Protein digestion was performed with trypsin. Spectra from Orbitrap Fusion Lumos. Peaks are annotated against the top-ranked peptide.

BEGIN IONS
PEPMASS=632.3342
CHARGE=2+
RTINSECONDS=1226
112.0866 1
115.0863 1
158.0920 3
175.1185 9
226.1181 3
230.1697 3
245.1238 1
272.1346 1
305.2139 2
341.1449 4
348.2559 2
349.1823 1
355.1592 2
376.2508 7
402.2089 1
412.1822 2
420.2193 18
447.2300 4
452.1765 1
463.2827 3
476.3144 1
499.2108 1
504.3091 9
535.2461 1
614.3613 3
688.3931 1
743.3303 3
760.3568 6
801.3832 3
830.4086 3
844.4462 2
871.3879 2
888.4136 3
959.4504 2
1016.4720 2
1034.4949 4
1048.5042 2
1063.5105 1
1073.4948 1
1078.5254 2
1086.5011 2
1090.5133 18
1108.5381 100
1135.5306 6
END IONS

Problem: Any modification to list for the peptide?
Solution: The answer is yes: a TMTpro tag on the N-terminus.

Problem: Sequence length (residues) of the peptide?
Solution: Residue count: 9.

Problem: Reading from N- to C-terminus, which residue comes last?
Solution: R (arginine).

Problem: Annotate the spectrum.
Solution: [(175.12, "y1"), (447.23, "y4"), (801.38, "y7"), (888.41, "y8"), (376.25, "b1"), (463.28, "b2"), (688.39, "b4"), (158.09, "y1-NH3"), (272.13, "y2-NH3"), (871.39, "y8-NH3"), (348.26, "a1"), (112.09, "imm R-NH3"), (305.21, "whole tag")]

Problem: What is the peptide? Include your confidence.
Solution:
  (+304.21)-ASPQEGTNR - 0.99

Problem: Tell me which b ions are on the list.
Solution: b1, b2 and b4.

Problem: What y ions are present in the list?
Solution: y1, y4, y7 and y8.

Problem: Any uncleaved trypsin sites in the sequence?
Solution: None were missed.

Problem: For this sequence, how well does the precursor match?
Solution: The error is -0.1 ppm, given a calculated m/z of 632.3343.